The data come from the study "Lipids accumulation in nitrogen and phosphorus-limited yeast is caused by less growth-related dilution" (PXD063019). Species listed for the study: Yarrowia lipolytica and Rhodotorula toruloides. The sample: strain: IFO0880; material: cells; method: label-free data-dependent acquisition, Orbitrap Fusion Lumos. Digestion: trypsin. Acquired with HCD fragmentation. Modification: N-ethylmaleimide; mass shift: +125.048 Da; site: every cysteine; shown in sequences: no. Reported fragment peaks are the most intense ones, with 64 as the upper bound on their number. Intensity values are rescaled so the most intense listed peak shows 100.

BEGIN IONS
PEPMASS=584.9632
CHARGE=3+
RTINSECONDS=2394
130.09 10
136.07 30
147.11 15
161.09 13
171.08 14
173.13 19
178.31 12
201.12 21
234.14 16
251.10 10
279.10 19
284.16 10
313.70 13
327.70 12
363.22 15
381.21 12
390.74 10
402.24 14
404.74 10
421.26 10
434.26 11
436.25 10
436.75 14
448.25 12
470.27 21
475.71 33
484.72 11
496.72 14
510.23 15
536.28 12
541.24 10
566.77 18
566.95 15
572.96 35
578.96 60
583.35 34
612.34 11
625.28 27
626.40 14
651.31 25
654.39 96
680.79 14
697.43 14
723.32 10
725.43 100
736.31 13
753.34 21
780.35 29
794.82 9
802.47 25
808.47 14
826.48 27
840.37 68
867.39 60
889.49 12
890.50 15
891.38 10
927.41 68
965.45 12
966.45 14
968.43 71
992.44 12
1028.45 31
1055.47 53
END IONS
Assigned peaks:
y(1) +K 147.11
y(2) +S 234.14
y(3) +F 381.21
y(5) +DE 625.28
y(6) +Q 753.34
y(7) +S 840.37
y(8) +S 927.41
y(9) +T 1028.45
b(4) 470.27
b(5) +L 583.35
b(6) +A 654.39
b(6)++ 327.70
b(7) +A 725.43
b(7)++ 363.22
b(8) +T 826.48
y(1)-NH3 130.09
y(6)-NH3 736.31
y(10)-H2O++ 541.24
b(8)-H2O 808.47
b(8)-H2O++ 404.74
b(9)-H2O++ 448.25
a(6) 626.40
a(7) 697.43
parent-H2O+++ 578.96
Top candidate: LRAELAATSSQDEFSK [99%]
Elemental formula: C74H121N21O28
Bond coverage: 11 of 15
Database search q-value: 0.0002
Precursor neutral mass: 1751.868 Da
Order not fixed by the main ion series: L1-E4, D12-E13